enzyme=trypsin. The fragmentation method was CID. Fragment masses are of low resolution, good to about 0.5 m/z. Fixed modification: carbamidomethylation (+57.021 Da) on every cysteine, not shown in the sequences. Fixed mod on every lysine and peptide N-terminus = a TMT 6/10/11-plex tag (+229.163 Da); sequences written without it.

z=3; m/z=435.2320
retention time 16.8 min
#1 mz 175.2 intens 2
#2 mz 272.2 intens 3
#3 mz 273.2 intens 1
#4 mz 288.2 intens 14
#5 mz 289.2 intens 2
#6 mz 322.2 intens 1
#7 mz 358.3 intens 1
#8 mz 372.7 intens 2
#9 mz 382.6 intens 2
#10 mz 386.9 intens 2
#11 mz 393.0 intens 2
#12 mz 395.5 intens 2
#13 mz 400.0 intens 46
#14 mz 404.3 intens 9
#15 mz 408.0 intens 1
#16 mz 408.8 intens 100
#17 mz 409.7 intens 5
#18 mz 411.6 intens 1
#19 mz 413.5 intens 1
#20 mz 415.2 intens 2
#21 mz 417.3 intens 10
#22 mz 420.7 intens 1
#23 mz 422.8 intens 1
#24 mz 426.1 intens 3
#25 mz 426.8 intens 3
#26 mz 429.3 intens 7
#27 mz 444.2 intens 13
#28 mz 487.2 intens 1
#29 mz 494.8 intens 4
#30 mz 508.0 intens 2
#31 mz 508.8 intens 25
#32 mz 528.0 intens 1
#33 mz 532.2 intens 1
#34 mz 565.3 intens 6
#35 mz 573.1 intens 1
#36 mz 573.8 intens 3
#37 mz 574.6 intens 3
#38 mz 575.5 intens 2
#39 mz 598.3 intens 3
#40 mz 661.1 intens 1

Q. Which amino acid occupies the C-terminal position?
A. The residue is arginine (R).

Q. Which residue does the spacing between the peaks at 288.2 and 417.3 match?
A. Peak-to-peak difference 129.1; matches glutamate (E), residue mass 129.0.

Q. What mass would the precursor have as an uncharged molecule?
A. Multiplying (m/z − 1.00728) by 3 gives a neutral mass of 1302.674 Da.

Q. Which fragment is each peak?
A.
ion	m/z
y2	288.2
y3	417.3
y6 2+	408.8
b5 2+	444.2
b6 2+	508.8
b7 2+	565.3

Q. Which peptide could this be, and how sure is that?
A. QEREDELR
Probability: 99%

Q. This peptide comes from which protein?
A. CLK4-associating serine/arginine rich protein (Clasrp, Q8CFC7), residues 603 to 610.

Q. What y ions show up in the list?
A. y2, y3 and y6.

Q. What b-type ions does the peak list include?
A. b5, b6 and b7.

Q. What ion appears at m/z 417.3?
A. It is y3 at m/z 417.3: the last 3 residues (ELR), charge 1+.